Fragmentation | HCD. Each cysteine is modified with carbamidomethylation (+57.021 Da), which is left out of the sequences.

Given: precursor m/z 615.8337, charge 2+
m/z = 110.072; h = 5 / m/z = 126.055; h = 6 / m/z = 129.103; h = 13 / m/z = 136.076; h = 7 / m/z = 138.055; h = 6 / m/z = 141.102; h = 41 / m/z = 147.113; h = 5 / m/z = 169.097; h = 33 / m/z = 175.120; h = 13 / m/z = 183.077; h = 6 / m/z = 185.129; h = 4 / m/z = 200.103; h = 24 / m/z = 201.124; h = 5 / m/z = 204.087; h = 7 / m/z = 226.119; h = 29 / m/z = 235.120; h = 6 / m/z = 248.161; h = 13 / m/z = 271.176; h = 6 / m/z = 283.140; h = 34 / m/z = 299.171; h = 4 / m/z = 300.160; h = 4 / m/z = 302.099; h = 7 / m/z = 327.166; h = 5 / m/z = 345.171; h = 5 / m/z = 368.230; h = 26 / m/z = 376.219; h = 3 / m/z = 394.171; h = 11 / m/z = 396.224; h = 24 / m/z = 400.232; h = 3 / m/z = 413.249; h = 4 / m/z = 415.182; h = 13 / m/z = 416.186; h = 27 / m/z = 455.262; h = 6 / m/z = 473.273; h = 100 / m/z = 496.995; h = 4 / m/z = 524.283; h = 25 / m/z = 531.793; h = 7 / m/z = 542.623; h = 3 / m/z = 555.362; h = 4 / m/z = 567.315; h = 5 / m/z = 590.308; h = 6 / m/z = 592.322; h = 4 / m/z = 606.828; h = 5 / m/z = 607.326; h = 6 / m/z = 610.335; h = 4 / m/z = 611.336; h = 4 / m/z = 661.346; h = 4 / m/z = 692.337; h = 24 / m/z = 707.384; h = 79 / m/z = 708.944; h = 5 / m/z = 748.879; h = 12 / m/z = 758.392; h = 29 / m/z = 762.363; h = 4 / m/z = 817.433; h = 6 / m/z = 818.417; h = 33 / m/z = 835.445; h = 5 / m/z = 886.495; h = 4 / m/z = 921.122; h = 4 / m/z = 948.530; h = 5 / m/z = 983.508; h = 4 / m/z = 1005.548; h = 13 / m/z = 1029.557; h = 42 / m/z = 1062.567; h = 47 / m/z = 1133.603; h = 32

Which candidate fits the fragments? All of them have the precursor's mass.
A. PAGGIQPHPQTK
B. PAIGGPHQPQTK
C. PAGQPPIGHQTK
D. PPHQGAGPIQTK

Select A (PAGGIQPHPQTK).

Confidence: 99%
Peak assignments: {"y4+": 473.273, "y6+": 707.384, "y10+": 1062.567, "a2+": 141.102, "b4+": 283.140, "b2+": 169.097, "y7-NH3+": 818.417, "y11+": 1133.603, "b3+": 226.119, "b8+": 758.392, "a5+": 368.230, "b6+": 524.283, "b5+": 396.224, "y9+": 1005.548, "y2+": 248.161, "y1-H2O+": 129.103, "y10++": 531.793, "precursor-NH3++": 607.326, "y7-H2O+": 817.433, "int(PH)": 235.120, "y4-H2O+": 455.262, "y11++": 567.315, "y7+": 835.445, "immonium H": 110.072, "y1+": 147.113, "y8+": 948.530, "int(PQT)": 327.166, "precursor-H2O++": 606.828, "y5+": 610.335, "y5-H2O+": 592.322, "b10+": 983.508, "int(GIQ)": 299.171, "y3+": 376.219}